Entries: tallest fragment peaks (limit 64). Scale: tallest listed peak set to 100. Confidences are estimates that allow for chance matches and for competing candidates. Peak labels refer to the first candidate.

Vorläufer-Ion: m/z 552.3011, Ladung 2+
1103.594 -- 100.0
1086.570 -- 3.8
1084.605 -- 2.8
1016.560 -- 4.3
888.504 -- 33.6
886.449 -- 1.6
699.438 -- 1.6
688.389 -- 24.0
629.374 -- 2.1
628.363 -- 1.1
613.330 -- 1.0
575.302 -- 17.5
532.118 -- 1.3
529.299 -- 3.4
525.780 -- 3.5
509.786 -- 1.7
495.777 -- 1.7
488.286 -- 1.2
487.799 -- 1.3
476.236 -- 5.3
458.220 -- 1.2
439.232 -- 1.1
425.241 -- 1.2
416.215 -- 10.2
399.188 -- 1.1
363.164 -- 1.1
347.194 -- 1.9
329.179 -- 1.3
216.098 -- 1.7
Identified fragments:
m/z 347.194: y3 +EAK
m/z 476.236: y4 +E
m/z 575.302: y5 +V
m/z 688.389: y6 +L
m/z 888.504: y7 +K(+72.02)
m/z 1016.560: y8 +Q
m/z 216.098: b2 +SQ
m/z 416.215: b3 +K(+72.02)
m/z 529.299: b4 +L
m/z 628.363: b5 +V
m/z 886.449: b7 +EE
m/z 329.179: y3-H2O
m/z 458.220: y4-H2O
m/z 399.188: b3-NH3
m/z 1103.594: prec
First choice: SQK(+72.02)LVEEAK, 75%
Observed mass: 1102.588 Da

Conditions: The sample was prepared from Mus musculus. Experimental condition: material: kidney. The sample was digested using trypsin. Mass spectrometer used: timsTOF Pro. The peak lists were processed by MaxQuant, which moves fragments of known charge to their 1+ m/z.